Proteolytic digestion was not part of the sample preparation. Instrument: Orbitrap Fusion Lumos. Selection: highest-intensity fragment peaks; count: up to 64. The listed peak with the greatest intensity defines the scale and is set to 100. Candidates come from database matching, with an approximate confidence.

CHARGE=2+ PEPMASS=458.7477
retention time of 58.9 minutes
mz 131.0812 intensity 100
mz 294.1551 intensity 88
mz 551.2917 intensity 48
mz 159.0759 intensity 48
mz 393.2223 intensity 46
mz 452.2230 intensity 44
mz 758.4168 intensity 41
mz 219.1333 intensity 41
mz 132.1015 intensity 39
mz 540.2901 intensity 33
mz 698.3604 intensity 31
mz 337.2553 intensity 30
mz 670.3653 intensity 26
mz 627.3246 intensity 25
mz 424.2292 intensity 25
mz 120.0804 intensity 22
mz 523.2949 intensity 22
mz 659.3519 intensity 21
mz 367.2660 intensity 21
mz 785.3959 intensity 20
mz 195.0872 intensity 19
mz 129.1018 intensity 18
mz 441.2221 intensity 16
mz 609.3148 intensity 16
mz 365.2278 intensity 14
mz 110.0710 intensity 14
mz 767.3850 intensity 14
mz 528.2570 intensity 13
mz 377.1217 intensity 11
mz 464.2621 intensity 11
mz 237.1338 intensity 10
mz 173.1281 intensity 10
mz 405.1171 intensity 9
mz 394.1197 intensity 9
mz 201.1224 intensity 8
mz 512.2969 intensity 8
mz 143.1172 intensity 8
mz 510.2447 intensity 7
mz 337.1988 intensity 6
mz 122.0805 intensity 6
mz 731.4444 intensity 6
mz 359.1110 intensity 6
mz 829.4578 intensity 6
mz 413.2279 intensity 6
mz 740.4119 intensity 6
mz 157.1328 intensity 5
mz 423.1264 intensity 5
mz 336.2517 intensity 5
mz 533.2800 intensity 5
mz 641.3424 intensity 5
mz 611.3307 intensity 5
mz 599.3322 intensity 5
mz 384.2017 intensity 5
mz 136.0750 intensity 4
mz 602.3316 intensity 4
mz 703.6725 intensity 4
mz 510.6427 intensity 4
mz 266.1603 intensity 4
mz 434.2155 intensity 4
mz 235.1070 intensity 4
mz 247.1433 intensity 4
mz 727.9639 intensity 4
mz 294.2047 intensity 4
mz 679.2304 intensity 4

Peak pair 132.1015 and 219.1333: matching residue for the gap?
The spacing comes out at 87.0318. That corresponds to serine (S), residue mass 87.0320.

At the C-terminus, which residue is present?
Leucine or isoleucine (L/I)

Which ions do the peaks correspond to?
H immonium (110.07) | F immonium (120.08) | a2 (131.08) | y1 (132.10) | b2 (159.08) | int GH (195.09) | y2-H2O (201.12) | y2 (219.13) | int FS (235.11) | int HV (237.13) | int VF (247.14) | int VGH (294.16) | int HVF (384.20) | int VGHV (393.22) | a5 (424.23) | b5-H2O (434.22) | int GHVF (441.22) | b5 (452.22) | a6 (523.29) | b6-H2O (533.28) | b6 (551.29) | y5 (602.33) | y6-H2O (641.34) | y6 (659.35) | a7 (670.37) | b7 (698.36) | y7-H2O (740.41) | y7 (758.42) | b8-H2O (767.39) | b8 (785.40) | y8 (829.46)

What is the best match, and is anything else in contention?
* SAVGHVFSL	confident, 99%

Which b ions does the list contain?
b2, b5, b6, b7 and b8.